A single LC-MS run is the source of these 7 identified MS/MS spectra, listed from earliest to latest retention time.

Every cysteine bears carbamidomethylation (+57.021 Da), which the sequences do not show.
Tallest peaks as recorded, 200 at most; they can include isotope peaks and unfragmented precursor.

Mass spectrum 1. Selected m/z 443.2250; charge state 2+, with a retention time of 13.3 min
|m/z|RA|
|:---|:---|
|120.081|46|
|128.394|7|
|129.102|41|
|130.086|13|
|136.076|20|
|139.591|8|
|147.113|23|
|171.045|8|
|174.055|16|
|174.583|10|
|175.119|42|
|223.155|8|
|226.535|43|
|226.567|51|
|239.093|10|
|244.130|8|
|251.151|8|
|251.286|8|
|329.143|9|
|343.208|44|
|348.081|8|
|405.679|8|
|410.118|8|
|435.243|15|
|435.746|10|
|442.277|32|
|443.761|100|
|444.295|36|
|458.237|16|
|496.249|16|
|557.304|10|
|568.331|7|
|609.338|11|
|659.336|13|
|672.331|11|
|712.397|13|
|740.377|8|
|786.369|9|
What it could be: {"VNDVDPAR": 0.99}
Mods: none
Intensity explained: 19%
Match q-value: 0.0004
Fragment matches: 175.119 (y1+) | 329.143 (b3+) | 343.208 (y3+) | 458.237 (y4+) | 557.304 (y5+) | 672.331 (y6+) | 786.369 (y7+)

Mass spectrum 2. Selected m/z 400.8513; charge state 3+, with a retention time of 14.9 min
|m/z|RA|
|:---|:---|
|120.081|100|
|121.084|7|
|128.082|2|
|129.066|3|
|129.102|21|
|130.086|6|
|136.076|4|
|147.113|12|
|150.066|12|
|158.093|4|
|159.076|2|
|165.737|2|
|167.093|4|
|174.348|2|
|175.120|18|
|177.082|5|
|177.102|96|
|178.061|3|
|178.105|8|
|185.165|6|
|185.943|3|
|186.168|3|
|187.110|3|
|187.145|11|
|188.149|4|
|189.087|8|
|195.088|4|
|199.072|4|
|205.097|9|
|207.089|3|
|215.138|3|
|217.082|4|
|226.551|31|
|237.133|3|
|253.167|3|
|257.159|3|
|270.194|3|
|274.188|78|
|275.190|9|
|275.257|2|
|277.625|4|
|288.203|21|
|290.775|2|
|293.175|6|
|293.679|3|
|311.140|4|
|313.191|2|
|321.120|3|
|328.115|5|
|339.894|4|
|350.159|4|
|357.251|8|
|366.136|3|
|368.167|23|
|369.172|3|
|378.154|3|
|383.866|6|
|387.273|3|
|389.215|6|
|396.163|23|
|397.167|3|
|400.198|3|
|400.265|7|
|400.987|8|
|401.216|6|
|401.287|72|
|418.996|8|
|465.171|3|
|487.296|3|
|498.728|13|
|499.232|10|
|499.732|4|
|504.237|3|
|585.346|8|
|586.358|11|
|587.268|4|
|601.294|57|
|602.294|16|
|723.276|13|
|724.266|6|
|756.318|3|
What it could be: {"GFGGSGHPDDVR": 0.99}
Mods: none
Intensity explained: 50%
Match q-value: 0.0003
Fragment matches: 120.081 (imm(F)) | 121.084 (imm(F) isotope) | 158.093 (y1-NH3+) | 167.093 (int GH-CO) | 175.120 (y1+) | 177.102 (a2+) | 178.105 (a2+ isotope) | 195.088 (int GH) | 205.097 (b2+) | 257.159 (y2-NH3+) | 274.188 (y2+) | 275.190 (y2+ isotope) | 328.115 (int PDD) | 389.215 (y3+) | 465.171 (int HPDD) | 498.728 (y10++) | 499.232 (y10++ isotope) | 499.732 (y10++ 2nd isotope) | 504.237 (y4+) | 601.294 (y5+) | 602.294 (y5+ isotope)

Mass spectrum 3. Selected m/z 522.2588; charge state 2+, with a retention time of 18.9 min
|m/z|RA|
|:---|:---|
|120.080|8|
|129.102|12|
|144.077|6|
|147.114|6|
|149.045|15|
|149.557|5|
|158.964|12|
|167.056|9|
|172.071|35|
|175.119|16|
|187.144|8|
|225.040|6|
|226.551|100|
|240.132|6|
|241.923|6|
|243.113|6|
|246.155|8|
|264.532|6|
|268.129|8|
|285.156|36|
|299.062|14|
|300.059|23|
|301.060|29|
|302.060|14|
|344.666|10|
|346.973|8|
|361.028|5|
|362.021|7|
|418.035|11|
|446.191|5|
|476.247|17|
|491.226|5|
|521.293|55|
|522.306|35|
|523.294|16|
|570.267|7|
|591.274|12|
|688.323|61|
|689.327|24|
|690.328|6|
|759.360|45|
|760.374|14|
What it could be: {"NGIAPDTEAR": 0.99}
Mods: none
Intensity explained: 39%
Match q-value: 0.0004
Fragment matches: 144.077 (a2+) | 172.071 (b2+) | 175.119 (y1+) | 246.155 (y2+) | 268.129 (b3-NH3+) | 285.156 (b3+) | 344.666 (y6++) | 476.247 (y4+) | 591.274 (y5+) | 688.323 (y6+) | 689.327 (y6+ isotope) | 690.328 (y6+ 2nd isotope) | 759.360 (y7+)

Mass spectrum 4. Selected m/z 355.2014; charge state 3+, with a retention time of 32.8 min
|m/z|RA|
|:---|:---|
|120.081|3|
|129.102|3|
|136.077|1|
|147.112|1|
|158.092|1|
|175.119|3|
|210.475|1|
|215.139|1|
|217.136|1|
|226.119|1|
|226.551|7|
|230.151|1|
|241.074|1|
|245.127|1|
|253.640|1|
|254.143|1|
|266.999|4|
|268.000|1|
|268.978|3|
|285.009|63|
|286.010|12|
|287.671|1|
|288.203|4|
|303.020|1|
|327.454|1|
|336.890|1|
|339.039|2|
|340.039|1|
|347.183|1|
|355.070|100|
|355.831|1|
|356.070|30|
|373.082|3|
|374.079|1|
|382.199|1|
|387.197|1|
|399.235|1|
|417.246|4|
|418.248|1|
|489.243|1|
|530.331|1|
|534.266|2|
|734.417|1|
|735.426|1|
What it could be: {"SNKGFLELR": 0.99}
Mods: none
Intensity explained: 8%
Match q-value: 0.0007
Fragment matches: 120.081 (imm(F)) | 158.092 (y1-NH3+) | 175.119 (y1+) | 288.203 (y2+) | 387.197 (b4+) | 399.235 (y3-H2O+) | 417.246 (y3+) | 418.248 (y3+ isotope) | 530.331 (y4+) | 534.266 (b5+) | 734.417 (y6+) | 735.426 (y6+ isotope)

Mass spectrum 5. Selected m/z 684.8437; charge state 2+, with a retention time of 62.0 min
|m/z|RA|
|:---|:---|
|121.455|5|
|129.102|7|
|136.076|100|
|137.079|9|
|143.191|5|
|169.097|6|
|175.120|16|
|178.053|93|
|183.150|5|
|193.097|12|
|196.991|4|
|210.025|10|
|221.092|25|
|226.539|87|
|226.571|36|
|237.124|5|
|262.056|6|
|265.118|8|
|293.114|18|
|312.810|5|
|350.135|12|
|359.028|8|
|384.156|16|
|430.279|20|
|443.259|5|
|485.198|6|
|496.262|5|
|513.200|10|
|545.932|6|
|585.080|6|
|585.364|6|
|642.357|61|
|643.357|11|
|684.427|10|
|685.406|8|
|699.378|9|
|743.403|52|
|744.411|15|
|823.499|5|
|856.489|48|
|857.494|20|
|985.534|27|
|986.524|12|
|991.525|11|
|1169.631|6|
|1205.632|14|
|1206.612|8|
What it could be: {"YGYEITPDALAR": 0.99}
Mods: none
Intensity explained: 56%
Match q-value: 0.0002
Fragment matches: 136.076 (imm(Y)) | 137.079 (imm(Y) isotope) | 175.120 (y1+) | 193.097 (a2+) | 221.092 (b2+) | 265.118 (int YE-CO) | 293.114 (int YE) | 350.135 (int GYE) | 384.156 (b3+) | 430.279 (y4+) | 513.200 (b4+) | 642.357 (y6+) | 643.357 (y6+ isotope) | 743.403 (y7+) | 744.411 (y7+ isotope) | 856.489 (y8+) | 857.494 (y8+ isotope) | 985.534 (y9+) | 1205.632 (y11+)

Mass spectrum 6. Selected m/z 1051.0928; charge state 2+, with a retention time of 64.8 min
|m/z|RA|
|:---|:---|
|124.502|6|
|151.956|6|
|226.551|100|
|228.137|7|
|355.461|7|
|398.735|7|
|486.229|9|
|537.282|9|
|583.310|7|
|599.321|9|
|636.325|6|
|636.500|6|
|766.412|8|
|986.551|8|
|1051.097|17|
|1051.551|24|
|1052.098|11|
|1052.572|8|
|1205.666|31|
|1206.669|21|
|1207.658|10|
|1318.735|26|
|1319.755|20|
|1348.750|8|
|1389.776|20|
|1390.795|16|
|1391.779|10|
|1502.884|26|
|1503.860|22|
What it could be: {"INNSGILALGYTQSLRPGVK": 0.90}
Mods: none
Intensity explained: 37%
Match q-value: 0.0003
Fragment matches: 228.137 (b2+) | 486.229 (b5+) | 599.321 (b6+) | 766.412 (b8-NH3+) | 1051.097 (precursor++) | 1205.666 (y11+) | 1206.669 (y11+ isotope) | 1318.735 (y12+) | 1389.776 (y13+) | 1502.884 (y14+)

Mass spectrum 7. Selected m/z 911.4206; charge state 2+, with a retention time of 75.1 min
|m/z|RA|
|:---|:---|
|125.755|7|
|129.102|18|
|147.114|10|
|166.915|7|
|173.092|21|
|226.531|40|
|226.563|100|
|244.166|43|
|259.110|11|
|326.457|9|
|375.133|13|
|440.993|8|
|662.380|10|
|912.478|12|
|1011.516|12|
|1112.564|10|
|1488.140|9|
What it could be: {"TAMQDYTFSDGTFIPK": 0.90}
Mods: none
Intensity explained: 37%
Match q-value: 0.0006
Fragment matches: 129.102 (y1-H2O+) | 147.114 (y1+) | 173.092 (b2+) | 244.166 (y2+) | 375.133 (int MQD) | 1011.516 (y9+) | 1112.564 (y10+)

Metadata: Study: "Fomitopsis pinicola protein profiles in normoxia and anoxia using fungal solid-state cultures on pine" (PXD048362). The biological source of the sample is Fomitopsis pinicola. Shotgun proteomics compared the brown-rot fungus Fomitopsis pinicola grown in solid-state culture on pine wood under normoxia (air) and anoxia (nitrogen). The aim was to characterise the molecular changes, including wood-degrading enzymes, induced by each atmosphere. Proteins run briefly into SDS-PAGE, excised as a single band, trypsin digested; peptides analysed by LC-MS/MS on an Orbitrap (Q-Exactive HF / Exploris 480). The peptides come from proteins digested with trypsin. Recorded on Orbitrap Exploris 480.